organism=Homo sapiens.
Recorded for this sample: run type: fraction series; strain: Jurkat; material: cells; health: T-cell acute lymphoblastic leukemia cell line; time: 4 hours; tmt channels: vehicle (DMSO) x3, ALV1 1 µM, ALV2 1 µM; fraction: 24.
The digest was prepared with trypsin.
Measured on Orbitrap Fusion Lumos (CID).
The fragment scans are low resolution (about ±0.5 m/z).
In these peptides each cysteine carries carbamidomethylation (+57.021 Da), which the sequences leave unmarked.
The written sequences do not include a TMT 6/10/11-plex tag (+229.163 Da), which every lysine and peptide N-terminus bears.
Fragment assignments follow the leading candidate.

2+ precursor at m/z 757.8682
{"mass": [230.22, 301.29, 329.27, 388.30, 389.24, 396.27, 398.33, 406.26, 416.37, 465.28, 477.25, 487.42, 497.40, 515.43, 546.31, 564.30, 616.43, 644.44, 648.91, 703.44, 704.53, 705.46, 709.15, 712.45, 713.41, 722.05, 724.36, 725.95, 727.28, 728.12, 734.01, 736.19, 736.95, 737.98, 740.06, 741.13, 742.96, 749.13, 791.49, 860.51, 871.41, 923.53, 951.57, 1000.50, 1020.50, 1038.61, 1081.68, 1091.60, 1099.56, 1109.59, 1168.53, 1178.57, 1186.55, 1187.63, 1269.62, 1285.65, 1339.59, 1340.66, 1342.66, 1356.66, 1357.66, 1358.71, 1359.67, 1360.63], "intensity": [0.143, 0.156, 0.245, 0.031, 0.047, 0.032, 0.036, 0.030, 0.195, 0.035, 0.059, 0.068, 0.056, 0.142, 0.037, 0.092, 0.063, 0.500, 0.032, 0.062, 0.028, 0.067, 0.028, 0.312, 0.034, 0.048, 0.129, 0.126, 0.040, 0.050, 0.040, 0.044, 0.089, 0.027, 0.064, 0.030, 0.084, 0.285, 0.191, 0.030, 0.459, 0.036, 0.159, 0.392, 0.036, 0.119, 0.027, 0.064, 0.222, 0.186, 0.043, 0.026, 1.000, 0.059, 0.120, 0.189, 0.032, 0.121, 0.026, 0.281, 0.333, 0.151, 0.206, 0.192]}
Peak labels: 301.29 is a1 | 329.27 is b1 | 389.24 is y3-NH3 | 398.33 is b2-H2O | 406.26 is y3 | 416.37 is b2 | 477.25 is y4 | 487.42 is a3 | 497.40 is b3-H2O | 515.43 is b3 | 546.31 is y5-H2O | 564.30 is y5 | 616.43 is a4 | 644.44 is b4 | 724.36 is y6 | 749.13 is p-H2O(2+) | 791.49 is b5 | 871.41 is y7 | 923.53 is a6 | 951.57 is b6 | 1000.50 is y8 | 1020.50 is b7-H2O | 1038.61 is b7 | 1091.60 is b8-H2O | 1099.56 is y9 | 1109.59 is b8 | 1168.53 is y10-H2O | 1186.55 is y10 | 1187.63 is y10 isotope | 1269.62 is b9 | 1340.66 is b10
What it could be:
  VSVEFCSACAR 99%
Molecular formula: C60[13C]4H104N17[15N]O20S2
Explained intensity: 65%
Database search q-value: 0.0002
Species: Homo sapiens
Observed mass: 1513.722 Da
Stretches of unproven order: none